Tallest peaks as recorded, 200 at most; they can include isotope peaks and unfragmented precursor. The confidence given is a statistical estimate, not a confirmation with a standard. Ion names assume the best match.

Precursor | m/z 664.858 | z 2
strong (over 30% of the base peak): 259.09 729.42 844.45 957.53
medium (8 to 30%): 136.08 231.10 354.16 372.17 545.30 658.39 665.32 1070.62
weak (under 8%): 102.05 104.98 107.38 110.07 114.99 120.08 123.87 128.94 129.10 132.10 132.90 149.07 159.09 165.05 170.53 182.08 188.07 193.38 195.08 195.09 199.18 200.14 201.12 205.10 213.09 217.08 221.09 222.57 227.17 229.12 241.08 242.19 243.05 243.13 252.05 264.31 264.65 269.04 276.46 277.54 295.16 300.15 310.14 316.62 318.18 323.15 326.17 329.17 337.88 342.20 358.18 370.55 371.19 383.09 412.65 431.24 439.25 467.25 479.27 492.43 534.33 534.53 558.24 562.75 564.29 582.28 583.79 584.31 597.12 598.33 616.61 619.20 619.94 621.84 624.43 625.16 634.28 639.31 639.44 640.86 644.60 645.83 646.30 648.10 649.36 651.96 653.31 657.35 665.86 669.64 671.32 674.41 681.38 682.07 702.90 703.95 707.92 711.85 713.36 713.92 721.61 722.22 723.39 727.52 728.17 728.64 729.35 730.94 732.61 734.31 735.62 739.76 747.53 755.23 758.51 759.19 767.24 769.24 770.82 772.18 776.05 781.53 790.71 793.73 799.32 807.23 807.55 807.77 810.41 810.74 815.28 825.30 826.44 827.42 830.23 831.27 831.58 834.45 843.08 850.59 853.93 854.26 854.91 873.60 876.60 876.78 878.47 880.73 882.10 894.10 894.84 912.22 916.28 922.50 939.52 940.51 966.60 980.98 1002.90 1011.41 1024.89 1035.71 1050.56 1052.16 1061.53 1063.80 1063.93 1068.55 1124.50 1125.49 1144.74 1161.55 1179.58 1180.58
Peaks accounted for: 844.45 = y7+, 957.53 = y8+, 729.42 = y6+, 259.09 = b2+, 1070.62 = y9+, 545.30 = y4+, 372.17 = b3+, 658.39 = y5+, 354.16 = b3-H2O+, 231.10 = a2+, 940.51 = b8+, 241.08 = b2-H2O+, 827.42 = y7-NH3+, 826.44 = y7-H2O+, 199.18 = internal LI-CO, 582.28 = b5-H2O+, 922.50 = b8-H2O+, 342.20 = internal LID, 467.25 = b4-H2O+, 243.13 = y2-H2O+, 653.31 = b6-H2O+, 939.52 = y8-H2O+, 671.32 = b6+, 227.17 = internal LI, 300.15 = internal IDA, 1050.56 = b9-H2O+, 132.10 = y1+, 371.19 = y3-H2O+, 229.12 = internal ID, 479.27 = y8++, 201.12 = internal ID-CO, 102.05 = a1+
Peptide call: EELIDAIRQEL - tentative, 50%; else EEIIDAIRQEL - tentative, 50%
I/L variants: identical fragment masses.
Measured neutral mass: 1327.701 Da

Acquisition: Source species: Homo sapiens. Conditions of this sample: strain: C8166; material: T cell line cells; treatment: uninfected; extract: HLA class I-bound peptides (W6/32 immunoprecipitation). Protease: none. Instrument = Orbitrap Fusion Lumos.